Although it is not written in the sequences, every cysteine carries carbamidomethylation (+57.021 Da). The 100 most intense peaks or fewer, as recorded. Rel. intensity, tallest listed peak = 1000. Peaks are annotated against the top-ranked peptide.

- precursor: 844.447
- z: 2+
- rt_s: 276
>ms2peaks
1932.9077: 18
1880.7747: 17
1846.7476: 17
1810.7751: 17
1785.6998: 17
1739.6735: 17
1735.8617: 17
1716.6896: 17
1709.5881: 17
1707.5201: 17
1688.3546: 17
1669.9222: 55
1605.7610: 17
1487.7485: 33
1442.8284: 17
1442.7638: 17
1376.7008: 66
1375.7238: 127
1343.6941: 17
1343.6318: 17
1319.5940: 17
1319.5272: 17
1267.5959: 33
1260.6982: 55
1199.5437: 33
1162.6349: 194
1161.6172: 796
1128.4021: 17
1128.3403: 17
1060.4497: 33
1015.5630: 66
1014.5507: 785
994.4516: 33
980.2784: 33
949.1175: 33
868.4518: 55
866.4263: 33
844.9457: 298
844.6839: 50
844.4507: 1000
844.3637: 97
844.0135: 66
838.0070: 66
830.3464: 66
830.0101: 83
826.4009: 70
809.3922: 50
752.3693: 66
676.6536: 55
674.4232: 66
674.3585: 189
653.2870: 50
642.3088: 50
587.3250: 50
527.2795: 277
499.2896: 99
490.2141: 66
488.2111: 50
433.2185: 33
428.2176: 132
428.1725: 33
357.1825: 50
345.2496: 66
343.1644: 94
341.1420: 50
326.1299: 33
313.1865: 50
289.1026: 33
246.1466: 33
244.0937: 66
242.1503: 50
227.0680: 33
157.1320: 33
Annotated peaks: y3+ 345.2496, y6+ 674.4232, y9+ 1014.5507, y10+ 1161.6172, y11+ 1260.6982, y12+ 1375.7238, b3+ 313.1865, b4+ 428.2176, b5+ 527.2795, b6+ 674.3585, b12+ 1343.6318, a2+ 157.1320, a5+ 499.2896, precursor++ 844.4507, int(IQ) 242.1503, int(QD) 244.0937, int(QDV) 343.1644, precursor++ 13C 844.9457, y9+ 13C 1015.5630
Putative IDs: {"AIQDVFPNESELVVK": 0.90}
Precursor neutral mass: 1686.879 Da | Order taken from the database: A1-Q3, P7-E9, S10-L12, V13-K15

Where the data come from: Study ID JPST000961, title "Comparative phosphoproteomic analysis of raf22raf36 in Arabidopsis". The sample analysed here came from Arabidopsis thaliana. Peptides were produced with trypsin as the protease. Analysis was carried out on TripleTOF 5600.